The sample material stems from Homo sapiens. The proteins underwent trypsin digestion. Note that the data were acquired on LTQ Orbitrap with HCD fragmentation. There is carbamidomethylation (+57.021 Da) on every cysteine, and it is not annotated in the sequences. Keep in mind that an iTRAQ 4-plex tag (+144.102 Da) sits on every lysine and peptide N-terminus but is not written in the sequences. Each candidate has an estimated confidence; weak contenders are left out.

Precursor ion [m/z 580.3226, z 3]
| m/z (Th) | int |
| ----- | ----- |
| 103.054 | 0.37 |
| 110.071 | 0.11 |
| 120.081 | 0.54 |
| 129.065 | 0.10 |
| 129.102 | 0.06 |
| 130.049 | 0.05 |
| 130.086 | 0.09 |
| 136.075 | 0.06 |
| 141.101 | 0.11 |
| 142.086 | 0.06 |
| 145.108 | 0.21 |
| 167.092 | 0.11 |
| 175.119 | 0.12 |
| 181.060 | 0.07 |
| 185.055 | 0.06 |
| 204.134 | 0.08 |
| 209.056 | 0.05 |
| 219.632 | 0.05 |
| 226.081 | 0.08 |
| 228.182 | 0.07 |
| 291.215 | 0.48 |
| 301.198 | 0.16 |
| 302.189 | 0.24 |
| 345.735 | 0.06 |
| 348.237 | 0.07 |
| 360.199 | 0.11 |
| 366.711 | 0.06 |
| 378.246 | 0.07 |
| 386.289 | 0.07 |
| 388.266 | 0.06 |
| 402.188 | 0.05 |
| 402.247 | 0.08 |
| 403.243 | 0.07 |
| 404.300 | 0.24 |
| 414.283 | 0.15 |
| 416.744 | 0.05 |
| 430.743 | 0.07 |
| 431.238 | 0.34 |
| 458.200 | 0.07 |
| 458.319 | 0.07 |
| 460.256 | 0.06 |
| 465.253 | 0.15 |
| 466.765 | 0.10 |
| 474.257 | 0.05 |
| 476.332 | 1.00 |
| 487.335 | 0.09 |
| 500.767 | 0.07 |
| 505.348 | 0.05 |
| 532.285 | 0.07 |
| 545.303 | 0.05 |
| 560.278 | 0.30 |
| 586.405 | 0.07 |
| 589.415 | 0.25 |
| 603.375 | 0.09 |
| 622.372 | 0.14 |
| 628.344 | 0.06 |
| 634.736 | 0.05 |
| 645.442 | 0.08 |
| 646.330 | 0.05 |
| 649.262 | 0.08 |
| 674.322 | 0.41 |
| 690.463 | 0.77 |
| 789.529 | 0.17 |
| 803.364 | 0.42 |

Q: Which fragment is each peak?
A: y1 +K at 291.215; y2 +L at 404.300; y4 +SM at 622.372; b3 +AKD at 603.375; b3(2+) at 302.189; b4(2+) +E at 366.711; b5(2+) +Q at 430.743; b6(2+) +S at 474.257; y2-18 at 386.289; b6-18(2+) at 465.253; b7-18(2+) at 500.767; cleaved tag at 145.108

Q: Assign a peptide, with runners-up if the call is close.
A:
1. AKDEQSAVSMLK | probable

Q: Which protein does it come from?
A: Spectrin beta chain, non-erythrocytic 1 (SPTBN1, Q01082), residues 1621 to 1632.

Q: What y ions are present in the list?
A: y1, y2 and y4.

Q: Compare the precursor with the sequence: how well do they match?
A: Using the theoretical m/z of 580.3293, one obtains an error of -11.5 ppm.

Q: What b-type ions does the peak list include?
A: b3, b4, b5 and b6.